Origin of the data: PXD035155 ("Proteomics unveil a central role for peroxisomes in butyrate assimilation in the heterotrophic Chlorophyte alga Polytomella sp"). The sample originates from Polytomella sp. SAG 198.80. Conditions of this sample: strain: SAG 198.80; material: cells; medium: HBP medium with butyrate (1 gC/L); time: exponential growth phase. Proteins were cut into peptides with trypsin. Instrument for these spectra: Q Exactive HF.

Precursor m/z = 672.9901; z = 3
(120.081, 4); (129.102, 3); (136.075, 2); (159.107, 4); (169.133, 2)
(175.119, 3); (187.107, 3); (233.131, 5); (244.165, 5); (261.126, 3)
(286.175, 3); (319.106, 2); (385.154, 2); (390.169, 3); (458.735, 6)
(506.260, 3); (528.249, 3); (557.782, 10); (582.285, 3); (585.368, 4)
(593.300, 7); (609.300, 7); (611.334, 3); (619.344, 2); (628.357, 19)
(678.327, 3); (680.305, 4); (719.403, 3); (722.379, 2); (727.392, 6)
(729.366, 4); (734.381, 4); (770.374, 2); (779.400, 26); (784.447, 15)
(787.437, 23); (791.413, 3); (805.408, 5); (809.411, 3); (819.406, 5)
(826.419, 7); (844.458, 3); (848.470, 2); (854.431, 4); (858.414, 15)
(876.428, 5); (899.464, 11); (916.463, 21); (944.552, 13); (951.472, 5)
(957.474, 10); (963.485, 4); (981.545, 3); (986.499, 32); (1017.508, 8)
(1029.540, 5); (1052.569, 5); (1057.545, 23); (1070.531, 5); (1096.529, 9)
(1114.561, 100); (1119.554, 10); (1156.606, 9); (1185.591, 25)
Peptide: M(+15.99)LEAANWAPTHGLSEAFR (99%)
Modifications: oxidation on M1 | Elemental formula: C89H133N25O27S | Calculated monoisotopic mass: 2015.9523 Da | Precursor mass error: -1.9 ppm | Matched intensity: 43% | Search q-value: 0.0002 | Neutral mass: 2015.948 Da | Residues the ladder does not order: M1-L2, A4-W7, S14-F17
Assignments:
(120.081, 4) imm. F; (129.102, 3) ?; (136.075, 2) ?; (159.107, 4) ?; (169.133, 2) ?
(175.119, 3) y1; (187.107, 3) ?; (233.131, 5) a2; (244.165, 5) ?; (261.126, 3) b2
(286.175, 3) ?; (319.106, 2) ?; (385.154, 2) ?; (390.169, 3) b3; (458.735, 6) y8++
(506.260, 3) ?; (528.249, 3) ?; (557.782, 10) y10++; (582.285, 3) b6-CH4SO; (585.368, 4) ?
(593.300, 7) y11++; (609.300, 7) y5; (611.334, 3) ?; (619.344, 2) ?; (628.357, 19) ?
(678.327, 3) ?; (680.305, 4) ?; (719.403, 3) ?; (722.379, 2) y6; (727.392, 6) ?
(729.366, 4) ?; (734.381, 4) ?; (770.374, 2) y14-NH3++; (779.400, 26) y7; (784.447, 15) ?
(787.437, 23) ?; (791.413, 3) ?; (805.408, 5) ?; (809.411, 3) ?; (819.406, 5) ?
(826.419, 7) ?; (844.458, 3) ?; (848.470, 2) ?; (854.431, 4) ?; (858.414, 15) ?
(876.428, 5) ?; (899.464, 11) ?; (916.463, 21) y8; (944.552, 13) ?; (951.472, 5) ?
(957.474, 10) ?; (963.485, 4) ?; (981.545, 3) ?; (986.499, 32) ?; (1017.508, 8) y9
(1029.540, 5) ?; (1052.569, 5) ?; (1057.545, 23) ?; (1070.531, 5) ?; (1096.529, 9) ?
(1114.561, 100) y10; (1119.554, 10) ?; (1156.606, 9) ?; (1185.591, 25) y11